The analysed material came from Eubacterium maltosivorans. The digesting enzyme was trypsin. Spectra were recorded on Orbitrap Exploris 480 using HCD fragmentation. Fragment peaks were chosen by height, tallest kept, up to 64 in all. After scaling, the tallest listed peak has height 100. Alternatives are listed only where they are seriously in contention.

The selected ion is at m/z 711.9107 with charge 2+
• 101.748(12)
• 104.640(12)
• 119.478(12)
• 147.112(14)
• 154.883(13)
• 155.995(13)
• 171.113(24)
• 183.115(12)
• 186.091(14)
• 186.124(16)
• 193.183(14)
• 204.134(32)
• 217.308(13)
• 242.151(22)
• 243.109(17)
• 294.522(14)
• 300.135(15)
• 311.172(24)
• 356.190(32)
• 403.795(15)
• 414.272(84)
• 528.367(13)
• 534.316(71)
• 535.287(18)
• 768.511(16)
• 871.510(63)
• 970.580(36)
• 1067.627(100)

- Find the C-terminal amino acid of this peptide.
  K, lysine.

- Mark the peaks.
  y1 at 147.112; b2 at 171.113; y2-18 at 186.124; y2 at 204.134; b3 at 242.151; GAN internal at 243.109; PVC internal at 300.135; NPV internal at 311.172; b4 at 356.190; y4 at 414.272; y10^2+ at 534.316; b6-17 at 535.287; y7 at 768.511; y8 at 871.510; y9 at 970.580; y10 at 1067.627

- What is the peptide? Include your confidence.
  LGANPVCIQLPIGK 99%

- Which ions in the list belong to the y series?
  y1, y2, y4, y7, y8, y9 and y10.

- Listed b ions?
  b2, b3 and b4.

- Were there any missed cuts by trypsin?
  No.